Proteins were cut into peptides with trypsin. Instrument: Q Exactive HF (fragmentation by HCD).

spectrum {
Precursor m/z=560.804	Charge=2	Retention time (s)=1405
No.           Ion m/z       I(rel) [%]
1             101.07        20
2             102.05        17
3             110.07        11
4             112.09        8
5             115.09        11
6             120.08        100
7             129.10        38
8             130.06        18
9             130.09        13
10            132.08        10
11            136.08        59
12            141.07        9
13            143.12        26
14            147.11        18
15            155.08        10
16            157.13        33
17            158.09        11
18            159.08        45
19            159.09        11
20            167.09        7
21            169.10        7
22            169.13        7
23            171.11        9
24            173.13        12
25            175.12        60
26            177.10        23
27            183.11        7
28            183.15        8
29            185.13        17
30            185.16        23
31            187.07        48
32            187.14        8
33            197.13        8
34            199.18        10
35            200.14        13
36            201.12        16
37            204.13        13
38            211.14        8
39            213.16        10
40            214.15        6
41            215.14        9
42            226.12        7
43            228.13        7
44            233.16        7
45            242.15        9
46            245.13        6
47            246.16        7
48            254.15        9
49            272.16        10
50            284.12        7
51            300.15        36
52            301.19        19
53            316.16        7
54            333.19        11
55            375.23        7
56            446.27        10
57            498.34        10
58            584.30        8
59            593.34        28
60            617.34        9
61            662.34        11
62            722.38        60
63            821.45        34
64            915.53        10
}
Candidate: DALVEFLSAR, secure
Mods: none | Elemental formula: C50H81N13O16 | Intensity explained: 54% | Backbone bonds with an ion: 8 of 9 | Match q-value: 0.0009 | Neutral mass: 1119.593 Da | Order taken from the database: D1-A2
Interpreted peaks: y1 = 175.12 | y2 = 246.16 | y3 = 333.19 | y4 = 446.27 | y5 = 593.34 | y6 = 722.38 | y7 = 821.45 | b2 = 187.07 | b3 = 300.15 | y1-NH3 = 158.09 | y3-NH3 = 316.16 | a2 = 159.08 | a3 = 272.16 | internal-AL-CO = 157.13 | internal-LS-CO = 173.13 | internal-LS-H2O = 183.11 | internal-AL = 185.13 | internal-LV-CO = 185.16 | internal-LS = 201.12 | internal-LV = 213.16 | immonium E = 102.05 | immonium R-NH3 = 112.09 | immonium F = 120.08